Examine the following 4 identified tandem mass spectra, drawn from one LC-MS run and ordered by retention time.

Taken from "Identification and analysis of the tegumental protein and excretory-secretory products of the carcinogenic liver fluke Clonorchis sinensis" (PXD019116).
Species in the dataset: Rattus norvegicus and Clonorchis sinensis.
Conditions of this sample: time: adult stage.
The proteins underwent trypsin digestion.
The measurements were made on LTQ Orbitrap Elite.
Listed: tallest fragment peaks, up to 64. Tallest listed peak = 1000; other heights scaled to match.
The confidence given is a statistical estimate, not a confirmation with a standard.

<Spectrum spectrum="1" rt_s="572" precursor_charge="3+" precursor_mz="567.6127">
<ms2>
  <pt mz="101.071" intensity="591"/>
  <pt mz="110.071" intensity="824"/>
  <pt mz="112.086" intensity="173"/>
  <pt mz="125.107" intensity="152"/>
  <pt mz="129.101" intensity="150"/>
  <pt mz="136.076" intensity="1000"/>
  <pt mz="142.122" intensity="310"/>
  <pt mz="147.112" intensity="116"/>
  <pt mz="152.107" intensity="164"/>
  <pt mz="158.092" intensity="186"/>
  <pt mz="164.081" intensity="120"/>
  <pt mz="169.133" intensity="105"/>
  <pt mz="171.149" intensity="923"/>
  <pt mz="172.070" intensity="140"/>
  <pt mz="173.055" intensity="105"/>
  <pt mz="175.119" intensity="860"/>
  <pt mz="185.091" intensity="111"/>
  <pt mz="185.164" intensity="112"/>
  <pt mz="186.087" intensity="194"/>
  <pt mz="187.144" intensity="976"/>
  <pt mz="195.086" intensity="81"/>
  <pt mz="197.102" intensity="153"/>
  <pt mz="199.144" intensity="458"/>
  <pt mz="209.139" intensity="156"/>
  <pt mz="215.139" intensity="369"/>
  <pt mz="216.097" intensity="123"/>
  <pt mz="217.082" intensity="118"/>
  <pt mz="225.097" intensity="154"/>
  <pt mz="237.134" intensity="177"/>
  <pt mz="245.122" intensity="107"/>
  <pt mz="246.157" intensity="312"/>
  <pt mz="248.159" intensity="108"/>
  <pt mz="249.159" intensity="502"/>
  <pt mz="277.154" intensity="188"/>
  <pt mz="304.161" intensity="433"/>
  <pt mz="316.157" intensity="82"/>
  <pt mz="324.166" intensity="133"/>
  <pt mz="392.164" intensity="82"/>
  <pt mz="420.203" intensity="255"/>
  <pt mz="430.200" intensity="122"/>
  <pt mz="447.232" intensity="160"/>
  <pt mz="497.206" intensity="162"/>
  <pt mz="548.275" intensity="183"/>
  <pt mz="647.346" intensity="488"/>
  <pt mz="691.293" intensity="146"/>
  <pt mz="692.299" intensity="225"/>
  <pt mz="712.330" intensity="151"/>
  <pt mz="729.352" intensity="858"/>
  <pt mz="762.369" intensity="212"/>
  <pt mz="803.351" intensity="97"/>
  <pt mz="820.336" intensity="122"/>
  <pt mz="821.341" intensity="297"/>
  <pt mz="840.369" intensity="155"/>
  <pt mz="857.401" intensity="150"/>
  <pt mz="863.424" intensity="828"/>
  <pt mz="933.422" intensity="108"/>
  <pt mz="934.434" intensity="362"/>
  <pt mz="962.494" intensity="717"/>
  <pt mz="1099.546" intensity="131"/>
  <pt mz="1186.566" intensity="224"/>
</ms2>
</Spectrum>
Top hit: LTN[Deamidated]GQSHVTDVTNASR
Est. probability: 0.85
Molecular formula: C68H113N23O28
Cleavages seen: 10 of 15
Peaks accounted for:
187.144 a2
175.119 y1
863.424 y8
110.071 imm H
962.494 y9
101.071 imm Q
647.346 y6
215.139 b2
1186.566 y11
762.369 y7
158.092 y1-NH3
548.275 y5
112.086 imm R-NH3
447.232 y4
324.166 internal SHV
1099.546 y10
430.200 y4-NH3
245.122 y2-NH3
316.157 y3-NH3

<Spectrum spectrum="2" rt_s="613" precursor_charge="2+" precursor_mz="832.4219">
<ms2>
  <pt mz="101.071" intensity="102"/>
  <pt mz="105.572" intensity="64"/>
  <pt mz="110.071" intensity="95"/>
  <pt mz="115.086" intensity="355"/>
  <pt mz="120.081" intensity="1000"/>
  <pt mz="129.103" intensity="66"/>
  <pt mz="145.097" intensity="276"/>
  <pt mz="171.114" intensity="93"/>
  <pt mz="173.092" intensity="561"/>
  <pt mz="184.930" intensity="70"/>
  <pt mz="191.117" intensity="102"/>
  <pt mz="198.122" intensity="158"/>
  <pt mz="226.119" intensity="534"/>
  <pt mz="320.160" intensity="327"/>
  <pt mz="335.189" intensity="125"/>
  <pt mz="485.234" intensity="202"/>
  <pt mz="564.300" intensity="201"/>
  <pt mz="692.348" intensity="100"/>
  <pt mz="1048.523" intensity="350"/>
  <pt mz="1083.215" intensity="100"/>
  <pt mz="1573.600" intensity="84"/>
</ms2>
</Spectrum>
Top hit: TAFAPQPTSAQTQTSK
Est. probability: 0.90
Molecular formula: C71H114N20O26
Cleavages seen: 6 of 15
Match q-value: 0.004
Peaks accounted for:
120.081 imm F
173.092 b2
226.119 internal PQ
1048.523 y10
320.160 b3
145.097 a2
485.234 internal PTSAQ
564.300 y5
198.122 internal PQ-CO
335.189 y3
101.071 imm Q
692.348 y6
129.103 y1-H2O

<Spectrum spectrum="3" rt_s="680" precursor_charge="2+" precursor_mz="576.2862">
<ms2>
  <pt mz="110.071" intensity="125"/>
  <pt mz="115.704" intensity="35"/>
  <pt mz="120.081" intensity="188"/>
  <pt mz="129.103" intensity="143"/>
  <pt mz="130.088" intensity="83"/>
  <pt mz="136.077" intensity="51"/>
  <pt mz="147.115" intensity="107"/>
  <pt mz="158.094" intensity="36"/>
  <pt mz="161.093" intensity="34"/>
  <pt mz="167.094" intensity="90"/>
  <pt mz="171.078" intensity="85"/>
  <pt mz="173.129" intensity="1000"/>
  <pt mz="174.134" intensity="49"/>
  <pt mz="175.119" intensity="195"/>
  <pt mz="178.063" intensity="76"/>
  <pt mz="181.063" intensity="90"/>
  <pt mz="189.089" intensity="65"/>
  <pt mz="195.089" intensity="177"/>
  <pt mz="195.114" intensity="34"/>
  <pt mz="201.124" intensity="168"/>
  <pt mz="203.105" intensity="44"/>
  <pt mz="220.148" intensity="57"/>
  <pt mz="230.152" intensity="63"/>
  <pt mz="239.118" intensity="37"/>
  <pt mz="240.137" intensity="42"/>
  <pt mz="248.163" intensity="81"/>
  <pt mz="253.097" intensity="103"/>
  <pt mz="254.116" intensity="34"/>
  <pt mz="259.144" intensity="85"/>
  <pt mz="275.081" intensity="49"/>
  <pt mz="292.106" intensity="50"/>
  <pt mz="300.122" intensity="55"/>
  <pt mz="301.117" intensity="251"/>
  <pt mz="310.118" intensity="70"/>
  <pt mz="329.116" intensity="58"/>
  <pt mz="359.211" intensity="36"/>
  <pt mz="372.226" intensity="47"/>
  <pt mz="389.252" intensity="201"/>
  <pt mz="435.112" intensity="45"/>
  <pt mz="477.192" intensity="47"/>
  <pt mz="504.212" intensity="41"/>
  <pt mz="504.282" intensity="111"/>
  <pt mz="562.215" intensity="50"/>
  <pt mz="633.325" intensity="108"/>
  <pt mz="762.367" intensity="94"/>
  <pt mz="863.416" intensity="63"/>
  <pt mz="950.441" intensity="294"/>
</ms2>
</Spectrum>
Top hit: SISTEEDLTR selected as M+1
Est. probability: 0.99
Molecular formula: C46H79N13O21
Cleavages seen: 7 of 9
Peaks accounted for:
173.129 a2
950.441 y8
389.252 y3
175.119 y1
201.124 b2
504.282 y4
633.325 y5
762.367 y6
259.144 y2-NH3
171.078 internal ST-H2O
189.089 internal ST
863.416 y7
174.134 a2 isotope
372.226 y3-NH3
158.094 y1-NH3
161.093 internal ST-CO

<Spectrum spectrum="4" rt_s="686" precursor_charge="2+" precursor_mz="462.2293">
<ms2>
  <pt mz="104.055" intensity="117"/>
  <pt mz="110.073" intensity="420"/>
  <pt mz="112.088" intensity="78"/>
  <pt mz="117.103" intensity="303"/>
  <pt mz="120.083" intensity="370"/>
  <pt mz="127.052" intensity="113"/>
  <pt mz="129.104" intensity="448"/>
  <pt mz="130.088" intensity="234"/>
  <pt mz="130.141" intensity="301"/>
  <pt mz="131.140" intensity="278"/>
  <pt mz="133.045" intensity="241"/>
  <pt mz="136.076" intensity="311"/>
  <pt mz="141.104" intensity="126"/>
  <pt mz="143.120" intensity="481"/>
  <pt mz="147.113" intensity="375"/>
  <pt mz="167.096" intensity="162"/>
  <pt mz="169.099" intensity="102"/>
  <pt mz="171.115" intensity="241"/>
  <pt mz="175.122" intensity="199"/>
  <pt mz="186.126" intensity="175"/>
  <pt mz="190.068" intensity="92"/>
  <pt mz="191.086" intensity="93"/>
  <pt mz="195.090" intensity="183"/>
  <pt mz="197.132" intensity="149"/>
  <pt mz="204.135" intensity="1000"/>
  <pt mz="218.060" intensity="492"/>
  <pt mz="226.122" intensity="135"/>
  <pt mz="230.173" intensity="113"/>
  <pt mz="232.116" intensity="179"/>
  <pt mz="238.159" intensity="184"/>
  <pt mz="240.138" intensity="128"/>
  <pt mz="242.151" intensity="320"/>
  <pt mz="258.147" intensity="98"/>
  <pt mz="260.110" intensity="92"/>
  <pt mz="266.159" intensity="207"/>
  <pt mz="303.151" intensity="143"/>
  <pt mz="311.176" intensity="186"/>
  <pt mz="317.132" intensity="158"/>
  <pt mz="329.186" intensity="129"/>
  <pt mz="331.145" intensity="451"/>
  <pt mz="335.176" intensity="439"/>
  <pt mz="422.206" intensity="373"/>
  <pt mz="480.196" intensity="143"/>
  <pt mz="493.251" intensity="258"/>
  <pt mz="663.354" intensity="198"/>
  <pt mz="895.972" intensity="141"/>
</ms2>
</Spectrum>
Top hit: VC[Carbamidomethyl]GLASMGK selected as M+1
Est. probability: 0.99
Molecular formula: C37H67N11O12S2
Cleavages seen: 7 of 8
Peaks accounted for:
204.135 y2
331.145 internal C[Carbamidomethyl]GL
129.104 y1-H2O
335.176 y3
147.113 y1
422.206 y4
242.151 internal GLA
493.251 y5
133.045 imm C(cam)
130.088 y1-NH3
663.354 y7
232.116 a2
186.126 y2-H2O
317.132 b3
329.186 internal GLAS
104.055 imm M
260.110 b2